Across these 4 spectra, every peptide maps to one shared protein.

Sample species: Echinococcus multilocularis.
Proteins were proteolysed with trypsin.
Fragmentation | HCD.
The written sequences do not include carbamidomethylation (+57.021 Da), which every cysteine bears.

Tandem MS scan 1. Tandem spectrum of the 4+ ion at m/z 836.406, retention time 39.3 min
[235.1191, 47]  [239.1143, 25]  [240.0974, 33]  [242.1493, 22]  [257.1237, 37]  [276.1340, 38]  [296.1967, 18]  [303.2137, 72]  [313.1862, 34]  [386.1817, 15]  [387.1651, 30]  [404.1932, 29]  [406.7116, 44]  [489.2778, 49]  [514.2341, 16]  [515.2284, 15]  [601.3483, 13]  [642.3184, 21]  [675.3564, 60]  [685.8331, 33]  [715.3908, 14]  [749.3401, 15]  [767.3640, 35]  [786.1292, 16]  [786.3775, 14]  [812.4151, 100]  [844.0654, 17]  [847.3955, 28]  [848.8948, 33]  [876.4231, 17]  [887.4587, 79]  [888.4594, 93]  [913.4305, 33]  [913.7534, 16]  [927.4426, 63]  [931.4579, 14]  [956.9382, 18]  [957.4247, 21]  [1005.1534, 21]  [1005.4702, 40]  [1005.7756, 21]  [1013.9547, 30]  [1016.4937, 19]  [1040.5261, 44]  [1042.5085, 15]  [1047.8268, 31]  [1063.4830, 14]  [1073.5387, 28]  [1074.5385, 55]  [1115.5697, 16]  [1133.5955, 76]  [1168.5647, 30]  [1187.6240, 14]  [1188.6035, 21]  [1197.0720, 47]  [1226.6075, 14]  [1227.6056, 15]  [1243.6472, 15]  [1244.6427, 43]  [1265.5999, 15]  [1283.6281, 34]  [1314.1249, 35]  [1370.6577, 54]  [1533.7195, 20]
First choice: ALQQFQPHGPLVNSEYYSGWLDHWGEKR
Confidence in the match: 99%
Marked peaks:
int PH 235.1191
int LQ 242.1493
int QQ 257.1237
int QF 276.1340
y2+ 303.2137
b3+ 313.1862
int QQF 404.1932
y6++ 406.7116
y4+ 489.2778
int PHGPLV 601.3483
y10++ 642.3184
y5+ 675.3564
y11++ 685.8331
y12++ 767.3640
y6+ 812.4151
y21+++ 844.0654
y13++ 848.8948
y22+++ 876.4231
y7+ 927.4426
y15++ 956.9382
y16++ 1013.9547
y8+ 1040.5261
y17++ 1063.4830
y19++ 1168.5647
y20++ 1197.0720
y9+ 1226.6075
y9+ iso1 1227.6056
y21++ 1265.5999
y10+ 1283.6281
y22++ 1314.1249
y11+ 1370.6577
y12+ 1533.7195

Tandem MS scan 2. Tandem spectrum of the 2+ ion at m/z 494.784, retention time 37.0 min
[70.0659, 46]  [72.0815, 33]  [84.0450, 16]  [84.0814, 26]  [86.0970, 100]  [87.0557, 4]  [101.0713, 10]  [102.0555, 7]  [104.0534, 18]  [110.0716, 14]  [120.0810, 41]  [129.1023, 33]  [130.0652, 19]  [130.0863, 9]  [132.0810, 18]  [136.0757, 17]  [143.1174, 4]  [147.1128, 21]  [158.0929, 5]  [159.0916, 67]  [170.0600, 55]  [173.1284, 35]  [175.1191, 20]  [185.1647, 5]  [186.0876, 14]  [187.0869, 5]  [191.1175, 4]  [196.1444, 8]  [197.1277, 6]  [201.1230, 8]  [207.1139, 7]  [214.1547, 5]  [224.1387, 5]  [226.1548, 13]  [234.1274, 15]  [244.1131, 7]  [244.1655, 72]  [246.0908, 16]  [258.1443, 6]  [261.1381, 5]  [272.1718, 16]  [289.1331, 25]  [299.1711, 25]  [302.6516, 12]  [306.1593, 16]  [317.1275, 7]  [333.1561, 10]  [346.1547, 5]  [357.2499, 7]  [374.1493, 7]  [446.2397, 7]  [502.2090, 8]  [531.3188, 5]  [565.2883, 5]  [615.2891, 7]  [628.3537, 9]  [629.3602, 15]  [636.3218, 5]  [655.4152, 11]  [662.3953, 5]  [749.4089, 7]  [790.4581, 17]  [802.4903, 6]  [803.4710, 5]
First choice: WFGQLLPK
Confidence in the match: 99%
Marked peaks:
imm. P 70.0659
imm. Q-NH3 84.0450
imm. K-NH3 84.0814
imm. L/I 86.0970
imm. Q 101.0713
imm. F 120.0810
y1-H2O+ 129.1023
y1-NH3+ 130.0863
y1+ 147.1128
imm. W 159.0916
y2-H2O+ 226.1548
y2+ 244.1655
int GQL 299.1711
a2+ 306.1593
int FGQ 333.1561
y3+ 357.2499
int FGQL 446.2397
b4-NH3+ 502.2090
b5-NH3+ 615.2891
y6+ 655.4152
y7+ 802.4903

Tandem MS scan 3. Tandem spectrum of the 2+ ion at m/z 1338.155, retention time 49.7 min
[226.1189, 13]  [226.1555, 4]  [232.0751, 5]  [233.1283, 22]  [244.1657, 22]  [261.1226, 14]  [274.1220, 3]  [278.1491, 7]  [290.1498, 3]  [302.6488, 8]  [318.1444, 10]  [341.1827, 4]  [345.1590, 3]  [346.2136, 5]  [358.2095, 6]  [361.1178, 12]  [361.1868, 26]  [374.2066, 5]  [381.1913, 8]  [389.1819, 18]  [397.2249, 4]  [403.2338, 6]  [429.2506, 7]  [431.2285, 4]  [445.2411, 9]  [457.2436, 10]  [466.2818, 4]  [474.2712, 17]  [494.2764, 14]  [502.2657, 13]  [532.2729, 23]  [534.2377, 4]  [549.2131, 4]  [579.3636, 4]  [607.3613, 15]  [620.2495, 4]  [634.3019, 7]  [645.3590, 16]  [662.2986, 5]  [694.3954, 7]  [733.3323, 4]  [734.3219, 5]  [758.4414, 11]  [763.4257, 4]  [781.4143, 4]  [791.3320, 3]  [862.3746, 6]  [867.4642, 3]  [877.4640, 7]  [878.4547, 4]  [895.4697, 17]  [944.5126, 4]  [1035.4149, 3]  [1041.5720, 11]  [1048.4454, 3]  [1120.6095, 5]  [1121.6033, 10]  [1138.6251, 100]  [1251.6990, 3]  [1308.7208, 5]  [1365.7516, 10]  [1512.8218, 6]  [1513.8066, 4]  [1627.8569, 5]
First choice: AGPYICAEWDFGGLPPWLLSSNPK
Confidence in the match: 99%
Marked peaks:
b3+ 226.1189
y2-H2O+ 226.1555
int CA 232.0751
int PY-CO 233.1283
y2+ 244.1657
int PY 261.1226
int IC 274.1220
int GPY 318.1444
y3-NH3+ 341.1827
int ICA 345.1590
y3+ 358.2095
int CAE 361.1178
a4+ 361.1868
int PYI 374.2066
int PPW 381.1913
b4+ 389.1819
int PWL 397.2249
int GPYI 431.2285
y4+ 445.2411
a5+ 474.2712
int LPPW 494.2764
b5+ 502.2657
y5+ 532.2729
int PYIC 534.2377
int PPWLL 607.3613
a6+ 634.3019
y6+ 645.3590
b6+ 662.2986
int PPWLLS 694.3954
b7+ 733.3323
int PYICAE 734.3219
y7+ 758.4414
b8+ 862.3746
y8+ 944.5126
y9+ 1041.5720
y10-H2O+ 1120.6095
y10-NH3+ 1121.6033
y10+ 1138.6251
y11+ 1251.6990
y12+ 1308.7208
y13+ 1365.7516
y14+ 1512.8218
y15+ 1627.8569

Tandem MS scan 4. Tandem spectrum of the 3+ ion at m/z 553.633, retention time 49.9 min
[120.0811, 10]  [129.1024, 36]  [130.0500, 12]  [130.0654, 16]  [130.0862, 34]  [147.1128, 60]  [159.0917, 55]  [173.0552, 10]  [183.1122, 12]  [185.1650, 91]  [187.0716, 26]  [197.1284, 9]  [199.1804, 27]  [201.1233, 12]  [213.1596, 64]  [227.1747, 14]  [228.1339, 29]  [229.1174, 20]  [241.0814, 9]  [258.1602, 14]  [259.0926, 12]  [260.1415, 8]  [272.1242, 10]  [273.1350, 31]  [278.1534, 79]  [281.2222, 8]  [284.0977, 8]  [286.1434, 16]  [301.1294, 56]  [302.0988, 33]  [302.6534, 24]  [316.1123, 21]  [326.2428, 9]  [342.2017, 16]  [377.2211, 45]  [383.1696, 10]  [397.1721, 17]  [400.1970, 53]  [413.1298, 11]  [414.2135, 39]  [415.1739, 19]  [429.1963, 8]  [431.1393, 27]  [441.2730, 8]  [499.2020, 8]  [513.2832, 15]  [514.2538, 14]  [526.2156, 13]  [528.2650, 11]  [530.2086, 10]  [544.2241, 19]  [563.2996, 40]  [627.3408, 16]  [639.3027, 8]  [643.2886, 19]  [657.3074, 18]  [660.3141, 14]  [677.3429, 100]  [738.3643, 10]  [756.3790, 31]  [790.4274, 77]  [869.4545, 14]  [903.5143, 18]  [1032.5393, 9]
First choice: VLLDGEELLNWVMK
Confidence in the match: 99%
Marked peaks:
y1-H2O+ 129.1024
y1-NH3+ 130.0862
y1+ 147.1128
imm. W 159.0917
int DG 173.0552
a2+ 185.1650
int GE 187.0716
int LL-CO 199.1804
int LD-CO 201.1233
b2+ 213.1596
int LL 227.1747
int LN 228.1339
int LD 229.1174
int EE-H2O 241.0814
int EE 259.0926
y2-H2O+ 260.1415
int NW-CO 273.1350
y2+ 278.1534
int NW 301.1294
int DGE 302.0988
int GEE 316.1123
b3+ 326.2428
int LLD 342.2017
y3+ 377.2211
int NWV 400.1970
int LNW 414.2135
int GEEL 429.1963
int DGEE 431.1393
b4+ 441.2730
int LNWV 513.2832
y4+ 563.2996
b6+ 627.3408
y5-NH3+ 660.3141
y5+ 677.3429
b7-H2O+ 738.3643
b7+ 756.3790
y6+ 790.4274
b8+ 869.4545
y7+ 903.5143

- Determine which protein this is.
  Beta-galactosidase (EmuJ_000741700, A0A068Y5S4).

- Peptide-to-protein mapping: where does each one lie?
  AGPYICAEWDFGGLPPWLLSSNPK (166-189), WFGQLLPK (206-213), ALQQFQPHGPLVNSEYYSGWLDHWGEKR (302-329), VLLDGEELLNWVMK (547-560).

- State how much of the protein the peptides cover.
  74 of 679 residues covered (11%).